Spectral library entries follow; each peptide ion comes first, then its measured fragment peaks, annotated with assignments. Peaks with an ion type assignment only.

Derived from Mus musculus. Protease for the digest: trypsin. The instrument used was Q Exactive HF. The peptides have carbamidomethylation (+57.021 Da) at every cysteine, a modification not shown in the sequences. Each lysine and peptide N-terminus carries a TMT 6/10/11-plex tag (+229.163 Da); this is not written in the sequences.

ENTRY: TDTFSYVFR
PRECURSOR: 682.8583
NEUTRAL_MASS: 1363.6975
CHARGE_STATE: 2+
112.087 [133] (imm(R-NH3))
120.081 [878] (imm(F))
136.076 [917] (imm(Y))
157.109 [40] (y1-H2O)
158.093 [263] (y1-NH3)
175.119 [999] (y1)
217.082 [79] (DT internal)
219.149 [107] (VF-CO internal)
223.108 [100] (SY-CO internal)
230.171 [789] (intact tag)
247.144 [67] (VF internal)
249.124 [84] (TF internal)
251.103 [106] (SY internal)
303.223 [107] (a1)
305.161 [352] (y2-NH3)
318.145 [85] (TFS-H2O internal)
322.188 [186] (y2)
331.218 [173] (b1)
336.155 [71] (TFS internal)
350.171 [70] (SYV internal)
404.230 [84] (y3-NH3)
446.245 [511] (b2)
451.184 [36] (DTFS internal)
529.281 [36] (b3-H2O)
547.294 [422] (b3)
584.321 [86] (y4)
666.367 [157] (a4)
671.352 [107] (y5)
694.362 [398] (b4)
753.396 [145] (a5)
763.383 [469] (b5-H2O)
781.394 [747] (b5)
818.421 [121] (y6)
916.463 [295] (a6)
919.469 [628] (y7)
926.445 [200] (b6-H2O)
944.458 [317] (b6)
1034.495 [134] (y8)
1043.523 [69] (b7)
Estimated confidence: almost certain, 99%

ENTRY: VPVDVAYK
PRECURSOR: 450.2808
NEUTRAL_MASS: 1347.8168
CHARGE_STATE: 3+
136.076 [356] (imm(Y))
169.134 [35] (PV-CO internal)
187.108 [48] (VD-CO internal)
197.129 [30] (PV internal)
215.103 [14] (VD internal)
230.170 [566] (intact tag)
270.174 [15] (y2^2+)
301.244 [277] (a1)
312.155 [86] (PVD internal)
329.239 [780] (b1)
359.249 [13] (y1-NH3)
376.276 [581] (y1)
426.291 [49] (b2)
497.365 [32] (a3)
525.361 [108] (b3)
539.340 [514] (y2)
610.377 [214] (y3)
640.388 [999] (b4)
709.445 [16] (y4)
711.461 [13] (a5)
739.457 [70] (b5)
810.492 [22] (b6)
Estimated confidence: almost certain, 99%

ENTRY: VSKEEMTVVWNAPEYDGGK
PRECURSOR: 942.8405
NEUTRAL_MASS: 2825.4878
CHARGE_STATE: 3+
136.076 [109] (imm(Y))
159.092 [206] (imm(W))
199.108 [145] (PE-CO internal)
227.103 [192] (PE internal)
230.170 [710] (intact tag)
301.129 [82] (WN internal)
329.239 [106] (b1)
376.276 [141] (y1)
433.298 [106] (y2)
451.790 [97] (b4^2+)
490.319 [824] (y3)
516.311 [322] (b5^2+)
581.832 [318] (b6^2+)
605.347 [287] (y4)
623.350 [301] (b7-H2O^2+)
632.356 [999] (b7^2+)
672.885 [229] (b8-H2O^2+)
681.890 [703] (b8^2+)
731.424 [440] (b9^2+)
768.411 [339] (y5)
897.451 [112] (y6)
994.506 [563] (y7)
1031.616 [85] (b5)
1065.539 [118] (y8)
1179.579 [86] (y9)
1263.706 [137] (b7)
1362.771 [110] (b8)
Estimated confidence: almost certain, 99%